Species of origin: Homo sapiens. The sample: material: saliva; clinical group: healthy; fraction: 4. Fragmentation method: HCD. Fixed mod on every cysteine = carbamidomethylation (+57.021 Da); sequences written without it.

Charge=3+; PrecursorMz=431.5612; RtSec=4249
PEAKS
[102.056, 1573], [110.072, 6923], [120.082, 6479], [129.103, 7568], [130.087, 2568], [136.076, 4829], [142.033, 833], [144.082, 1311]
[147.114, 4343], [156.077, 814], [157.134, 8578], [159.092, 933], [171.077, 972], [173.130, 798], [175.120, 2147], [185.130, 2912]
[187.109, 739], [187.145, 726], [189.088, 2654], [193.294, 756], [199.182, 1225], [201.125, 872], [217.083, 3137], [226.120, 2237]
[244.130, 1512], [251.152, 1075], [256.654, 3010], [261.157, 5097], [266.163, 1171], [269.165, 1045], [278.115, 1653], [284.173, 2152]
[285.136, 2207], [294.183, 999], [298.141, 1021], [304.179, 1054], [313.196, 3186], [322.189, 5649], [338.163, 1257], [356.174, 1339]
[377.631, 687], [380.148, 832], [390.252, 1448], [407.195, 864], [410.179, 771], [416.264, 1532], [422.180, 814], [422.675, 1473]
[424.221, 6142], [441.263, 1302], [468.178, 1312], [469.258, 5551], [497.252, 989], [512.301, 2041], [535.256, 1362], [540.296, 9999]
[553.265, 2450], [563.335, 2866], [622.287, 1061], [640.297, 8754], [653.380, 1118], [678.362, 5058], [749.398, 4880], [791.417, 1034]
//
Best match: ALHFAISEYNK
Confidence in the match: 0.90
Calculated monoisotopic mass: 1291.6561 Da
Explained intensity: 70%
Backbone bonds with an ion: 9 of 10
Neutral mass: 1291.662 Da
Fragment assignments: 102.056 [Imm-E]; 110.072 [Imm-H]; 120.082 [Imm-F]; 129.103 [y1-H2O]; 130.087 [y1-NH3]; 136.076 [Imm-Y]; 147.114 [y1]; 157.134 [a2]; 173.130 [internal-IS-CO]; 185.130 [b2]; 189.088 [internal-SE-CO]; 201.125 [internal-IS]; 217.083 [internal-SE]; 244.130 [y2-NH3]; 251.152 [internal-LH]; 261.157 [y2]; 278.115 [internal-YN]; 285.136 [internal-HF]; 304.179 [b3-H2O]; 322.189 [b3]; 356.174 [internal-HFA]; 380.148 [internal-SEY]; 407.195 [y3-NH3]; 424.221 [y3]; 441.263 [a4]; 469.258 [b4]; 512.301 [a5]; 535.256 [y4-H2O]; 540.296 [b5]; 553.265 [y4]; 622.287 [y5-H2O]; 640.297 [y5]; 653.380 [b6]